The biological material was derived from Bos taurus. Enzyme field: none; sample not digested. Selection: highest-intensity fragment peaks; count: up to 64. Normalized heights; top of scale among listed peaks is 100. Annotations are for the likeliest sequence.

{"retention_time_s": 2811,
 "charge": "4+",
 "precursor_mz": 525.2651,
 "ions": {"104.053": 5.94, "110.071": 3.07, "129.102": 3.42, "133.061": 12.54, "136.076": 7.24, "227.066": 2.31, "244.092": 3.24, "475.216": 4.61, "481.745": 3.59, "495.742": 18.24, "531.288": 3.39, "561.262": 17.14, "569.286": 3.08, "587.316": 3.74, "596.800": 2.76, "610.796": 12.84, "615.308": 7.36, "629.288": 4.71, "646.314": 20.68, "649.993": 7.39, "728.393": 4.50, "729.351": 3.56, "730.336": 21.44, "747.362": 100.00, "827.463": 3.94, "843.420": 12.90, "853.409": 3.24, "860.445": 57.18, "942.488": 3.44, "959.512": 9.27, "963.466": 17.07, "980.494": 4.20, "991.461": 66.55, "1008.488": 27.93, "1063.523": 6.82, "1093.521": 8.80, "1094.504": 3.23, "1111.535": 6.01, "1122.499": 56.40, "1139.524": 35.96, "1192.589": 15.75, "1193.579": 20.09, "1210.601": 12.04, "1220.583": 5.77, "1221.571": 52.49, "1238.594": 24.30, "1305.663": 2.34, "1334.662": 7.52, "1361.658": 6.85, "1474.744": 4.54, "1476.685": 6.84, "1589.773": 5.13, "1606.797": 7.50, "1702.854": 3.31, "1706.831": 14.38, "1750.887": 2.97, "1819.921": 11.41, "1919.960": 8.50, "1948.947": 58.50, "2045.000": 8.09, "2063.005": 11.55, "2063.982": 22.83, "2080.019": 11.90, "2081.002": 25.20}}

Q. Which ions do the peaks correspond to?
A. 747.362 -> y6, 991.461 -> b8-17, 1948.947 -> b16-17, 860.445 -> y7, 1122.499 -> b9-17, 1221.571 -> b10-17, 1139.524 -> b9, 1008.488 -> b8, 1238.594 -> b10, 730.336 -> y6-17, 646.314 -> y5, 495.742 -> b8-18^2+, 561.262 -> b9-18^2+, 1706.831 -> b14-17, 843.420 -> y7-17, 610.796 -> b10-18^2+, 133.061 -> y1, 1210.601 -> a10, 1819.921 -> b15-17, 959.512 -> y8, 1334.662 -> b11-17, 1606.797 -> y13, 136.076 -> Imm-Y, 1476.685 -> y12-17, 1111.535 -> a9, 104.053 -> Imm-M, 1220.583 -> b10-18, 1589.773 -> y13-17, 629.288 -> y5-17, 475.216 -> b4-17, 980.494 -> a8, 587.316 -> b5-18, 729.351 -> y6-18, 942.488 -> y8-17, 531.288 -> y4, 1702.854 -> y14-17, 244.092 -> y2-18, 110.071 -> Imm-H

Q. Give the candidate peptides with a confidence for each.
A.
- QSYLIHEHMVITDRIEN 0.99

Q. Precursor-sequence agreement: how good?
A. Since the calculated m/z is 525.2651, the error works out to 0.0 ppm.